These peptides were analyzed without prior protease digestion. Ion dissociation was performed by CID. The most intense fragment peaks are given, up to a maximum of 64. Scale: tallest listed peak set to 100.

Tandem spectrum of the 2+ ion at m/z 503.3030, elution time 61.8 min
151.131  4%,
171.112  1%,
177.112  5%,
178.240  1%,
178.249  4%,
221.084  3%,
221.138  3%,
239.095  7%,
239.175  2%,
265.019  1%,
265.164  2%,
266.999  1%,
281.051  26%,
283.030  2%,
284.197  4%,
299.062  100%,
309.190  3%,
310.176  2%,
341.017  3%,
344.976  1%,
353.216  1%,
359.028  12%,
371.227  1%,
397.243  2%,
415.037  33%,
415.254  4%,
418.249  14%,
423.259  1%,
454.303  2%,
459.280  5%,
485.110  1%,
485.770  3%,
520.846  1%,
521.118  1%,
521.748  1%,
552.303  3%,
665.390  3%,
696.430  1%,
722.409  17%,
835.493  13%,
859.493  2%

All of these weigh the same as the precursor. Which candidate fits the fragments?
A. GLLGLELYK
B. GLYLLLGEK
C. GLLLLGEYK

Chosen: A (GLLGLELYK). Match counts for b and y ions: 12 for A, 4 for B and 8 for C.

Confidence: 0.99
Annotated peaks: 171.112 (b2) | 284.197 (b3) | 310.176 (y2) | 418.249 (y7²⁺) | 423.259 (y3) | 454.303 (b5) | 552.303 (y4) | 665.390 (y5) | 696.430 (b7) | 722.409 (y6) | 835.493 (y7) | 859.493 (b8)